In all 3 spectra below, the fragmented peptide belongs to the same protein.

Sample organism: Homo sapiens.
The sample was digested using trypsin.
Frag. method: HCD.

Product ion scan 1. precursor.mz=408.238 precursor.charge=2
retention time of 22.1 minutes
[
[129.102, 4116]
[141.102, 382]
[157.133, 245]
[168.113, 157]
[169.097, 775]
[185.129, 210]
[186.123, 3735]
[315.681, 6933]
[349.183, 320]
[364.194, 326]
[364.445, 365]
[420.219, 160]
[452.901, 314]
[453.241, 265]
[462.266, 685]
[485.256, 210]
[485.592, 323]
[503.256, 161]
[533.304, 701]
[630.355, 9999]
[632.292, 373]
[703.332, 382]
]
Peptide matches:
- GKPALSSR: 99%
Fragment assignments:
| m/z | ion |
|---|---|
| 157.133 | int(AL-CO) |
| 168.113 | b(2)-H2O |
| 169.097 | b(2)-NH3 |
| 185.129 | int(AL) |
| 186.123 | b(2) |
| 315.681 | y(6)^2+ |
| 349.183 | y(3) |
| 462.266 | y(4) |
| 533.304 | y(5) |
| 630.355 | y(6) |

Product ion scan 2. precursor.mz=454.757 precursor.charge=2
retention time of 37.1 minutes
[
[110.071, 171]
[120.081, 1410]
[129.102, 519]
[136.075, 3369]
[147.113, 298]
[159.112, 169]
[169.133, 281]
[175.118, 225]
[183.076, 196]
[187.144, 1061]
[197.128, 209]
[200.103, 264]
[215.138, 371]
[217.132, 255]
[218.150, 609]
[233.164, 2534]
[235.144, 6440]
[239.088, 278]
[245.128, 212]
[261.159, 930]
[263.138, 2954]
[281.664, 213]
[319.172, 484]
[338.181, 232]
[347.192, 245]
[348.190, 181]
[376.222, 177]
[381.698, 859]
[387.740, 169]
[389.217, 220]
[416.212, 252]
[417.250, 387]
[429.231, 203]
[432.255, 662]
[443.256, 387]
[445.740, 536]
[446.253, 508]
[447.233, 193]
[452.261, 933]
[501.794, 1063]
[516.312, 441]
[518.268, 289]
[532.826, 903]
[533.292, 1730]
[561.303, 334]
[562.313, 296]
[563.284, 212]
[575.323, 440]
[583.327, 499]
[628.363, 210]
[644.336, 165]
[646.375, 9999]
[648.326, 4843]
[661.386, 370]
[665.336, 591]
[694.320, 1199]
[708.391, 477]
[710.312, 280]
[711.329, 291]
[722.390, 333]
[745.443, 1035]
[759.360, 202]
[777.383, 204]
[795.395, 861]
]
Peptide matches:
- YVLSVEAK: 99%
Fragment assignments:
| m/z | ion |
|---|---|
| 129.102 | y(1)-H2O |
| 136.075 | immonium Y |
| 147.113 | y(1) |
| 218.150 | y(2) |
| 235.144 | a(2) |
| 245.128 | b(2)-H2O |
| 263.138 | b(2) |
| 347.192 | y(3) |
| 376.222 | b(3) |
| 429.231 | y(4)-NH3 |
| 533.292 | y(5) |
| 628.363 | y(6)-H2O |
| 646.375 | y(6) |
| 745.443 | y(7) |

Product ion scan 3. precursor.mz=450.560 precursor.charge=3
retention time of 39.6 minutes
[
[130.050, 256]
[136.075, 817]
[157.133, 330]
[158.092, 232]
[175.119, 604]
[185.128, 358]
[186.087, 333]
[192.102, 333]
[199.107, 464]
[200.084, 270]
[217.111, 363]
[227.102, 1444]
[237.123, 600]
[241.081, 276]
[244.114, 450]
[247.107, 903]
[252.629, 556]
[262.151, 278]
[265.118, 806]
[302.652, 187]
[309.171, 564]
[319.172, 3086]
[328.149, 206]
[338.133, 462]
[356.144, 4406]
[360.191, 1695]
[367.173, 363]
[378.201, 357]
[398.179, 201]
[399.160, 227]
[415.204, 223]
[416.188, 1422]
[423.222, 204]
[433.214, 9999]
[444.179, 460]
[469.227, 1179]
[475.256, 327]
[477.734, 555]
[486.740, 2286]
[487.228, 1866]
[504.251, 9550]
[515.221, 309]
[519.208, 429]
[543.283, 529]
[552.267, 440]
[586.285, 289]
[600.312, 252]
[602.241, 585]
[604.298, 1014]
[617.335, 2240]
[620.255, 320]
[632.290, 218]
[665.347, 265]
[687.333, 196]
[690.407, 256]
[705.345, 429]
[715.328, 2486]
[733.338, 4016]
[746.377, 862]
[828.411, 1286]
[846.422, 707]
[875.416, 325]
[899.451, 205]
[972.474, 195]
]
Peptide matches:
- YTIPEELANGSR: 99%
Fragment assignments:
| m/z | ion |
|---|---|
| 136.075 | immonium Y |
| 157.133 | int(LA-CO) |
| 158.092 | y(1)-NH3 |
| 175.119 | y(1) |
| 185.128 | int(LA) |
| 186.087 | int(AN) |
| 199.107 | int(PE-CO) |
| 217.111 | y(4)^2+ |
| 227.102 | int(PE) |
| 237.123 | a(2) |
| 244.114 | y(5)-NH3^2+ |
| 247.107 | b(2)-H2O |
| 252.629 | y(5)^2+ |
| 262.151 | y(2) |
| 265.118 | b(2) |
| 309.171 | y(6)^2+ |
| 319.172 | y(3) |
| 338.133 | int(PEE-H2O) |
| 356.144 | int(PEE) |
| 360.191 | b(3)-H2O |
| 378.201 | b(3) |
| 415.204 | y(4)-H2O |
| 416.188 | y(4)-NH3 |
| 433.214 | y(4) |
| 469.227 | int(IPEE) |
| 475.256 | b(4) |
| 477.734 | y(9)-H2O^2+ |
| 486.740 | y(9)^2+ |
| 487.228 | y(5)-NH3 |
| 504.251 | y(5) |
| 543.283 | y(10)^2+ |
| 586.285 | b(5)-H2O |
| 600.312 | y(6)-NH3 |
| 604.298 | b(5) |
| 617.335 | y(6) |
| 705.345 | a(6) |
| 715.328 | b(6)-H2O |
| 733.338 | b(6) |
| 746.377 | y(7) |
| 828.411 | b(7)-H2O |
| 846.422 | b(7) |
| 875.416 | y(8) |
| 899.451 | b(8)-H2O |
| 972.474 | y(9) |

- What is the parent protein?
  Protocadherin gamma-B1 (PCDHGB1, Q9Y5G3).

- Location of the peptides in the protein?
  YTIPEELANGSR (33-44), YVLSVEAK (311-318), GKPALSSR (424-431).

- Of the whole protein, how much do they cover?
  The peptides include 28 of the 927 residues of the protein (3%).